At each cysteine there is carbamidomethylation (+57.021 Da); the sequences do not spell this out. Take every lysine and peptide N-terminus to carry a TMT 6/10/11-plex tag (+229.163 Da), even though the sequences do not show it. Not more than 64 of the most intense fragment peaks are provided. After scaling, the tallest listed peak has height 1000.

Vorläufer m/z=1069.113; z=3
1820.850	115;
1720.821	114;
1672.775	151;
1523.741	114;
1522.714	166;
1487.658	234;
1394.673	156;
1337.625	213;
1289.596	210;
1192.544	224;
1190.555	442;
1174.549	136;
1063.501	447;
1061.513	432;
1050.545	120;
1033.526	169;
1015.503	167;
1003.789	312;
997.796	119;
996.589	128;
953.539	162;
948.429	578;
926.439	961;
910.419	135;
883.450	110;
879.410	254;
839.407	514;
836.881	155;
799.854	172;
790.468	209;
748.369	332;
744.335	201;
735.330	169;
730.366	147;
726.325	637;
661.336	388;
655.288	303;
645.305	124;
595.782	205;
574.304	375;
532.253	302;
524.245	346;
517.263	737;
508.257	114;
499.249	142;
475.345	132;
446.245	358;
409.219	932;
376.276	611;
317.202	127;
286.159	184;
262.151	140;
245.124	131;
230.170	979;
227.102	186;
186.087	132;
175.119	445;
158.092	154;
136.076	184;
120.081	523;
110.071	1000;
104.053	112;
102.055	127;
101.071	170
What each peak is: 101.071 = imm. Q, 102.055 = imm. E, 104.053 = imm. M, 110.071 = imm. H, 120.081 = imm. F, 158.092 = y1-17, 175.119 = y1, 186.087 = internal GQ, 227.102 = internal PE, 230.170 = tag ion, 245.124 = y2-17, 262.151 = y2, 317.202 = b1, 409.219 = y3, 446.245 = b2, 524.245 = y4, 532.253 = y9^2, 574.304 = b3, 645.305 = y11^2, 655.288 = y5, 661.336 = b4, 726.325 = y6, 744.335 = y13-98^2, 748.369 = b5, 836.881 = y15-98^2, 839.407 = y7, 879.410 = b6, 926.439 = y8, 948.429 = b7-98, 1061.513 = b8-98, 1063.501 = y9, 1190.555 = b9-98, 1192.544 = y10, 1289.596 = y11, 1337.625 = b10-98, 1487.658 = y13-98, 1522.714 = b12-98
Call: SEQSSMS(+79.97)IEFGQES(+79.97)PEHSLAMDFSR, probability 99%
PTMs: phosphorylation on S7 and phosphorylation on S14
Share of listed intensity explained: 72%
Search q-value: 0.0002
Taxon: Rattus norvegicus
Precursor neutral mass: 3204.317 Da
Order not fixed by the main ion series: S7-S14

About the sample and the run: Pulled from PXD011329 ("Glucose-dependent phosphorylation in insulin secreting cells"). Sample species: Rattus norvegicus. The sample: strain: INS-1E; material: cell lysate; medium: Krebs-Ringer bicarbonate HEPES buffer; extract: TiO2 phosphopeptide-enriched; multiplexed conditions: high glucose 16.7 mM and low glucose 2.5 mM at 5, 30 and 60 min. Digestion enzyme: trypsin. Run on LTQ Orbitrap Elite.